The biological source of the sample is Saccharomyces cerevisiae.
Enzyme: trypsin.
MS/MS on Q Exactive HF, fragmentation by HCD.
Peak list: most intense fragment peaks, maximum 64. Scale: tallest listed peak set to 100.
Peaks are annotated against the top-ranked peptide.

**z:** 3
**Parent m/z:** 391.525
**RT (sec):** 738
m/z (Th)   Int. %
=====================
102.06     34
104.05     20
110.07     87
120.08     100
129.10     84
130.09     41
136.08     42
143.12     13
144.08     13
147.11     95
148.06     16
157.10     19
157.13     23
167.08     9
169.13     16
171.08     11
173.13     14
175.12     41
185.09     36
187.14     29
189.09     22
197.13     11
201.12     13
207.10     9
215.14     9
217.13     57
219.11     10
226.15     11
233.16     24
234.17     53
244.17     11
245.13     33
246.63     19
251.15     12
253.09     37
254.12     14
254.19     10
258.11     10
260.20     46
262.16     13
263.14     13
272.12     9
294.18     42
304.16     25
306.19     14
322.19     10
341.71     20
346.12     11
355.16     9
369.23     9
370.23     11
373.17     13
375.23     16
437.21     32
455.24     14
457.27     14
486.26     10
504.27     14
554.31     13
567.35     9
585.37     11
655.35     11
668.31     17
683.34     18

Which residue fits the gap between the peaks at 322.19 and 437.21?
The separation is 115.02, consistent with aspartate (D) at residue mass 115.03.

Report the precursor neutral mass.
Mass (neutral) 1171.553 Da, computed as (m/z − 1.00728) × 3.

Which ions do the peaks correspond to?
147.11: y1; 260.20: y2; 375.23: y3; 504.27: y4; 322.19: b3; 437.21: b4; 219.11: b4²⁺; 129.10: y1-H2O; 130.09: y1-NH3; 486.26: y4-H2O; 157.13: a2; 346.12: int. TED; 102.06: imm(E); 104.05: imm(M); 110.07: imm(H)

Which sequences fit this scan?
AIHDMTEDLK
Certainty: 0.99
Next best: nothing close

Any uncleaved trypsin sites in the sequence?
It has none.

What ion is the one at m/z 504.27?
m/z 504.27 is assigned as y4, that is, the last 4 residues (EDLK), charge 1+.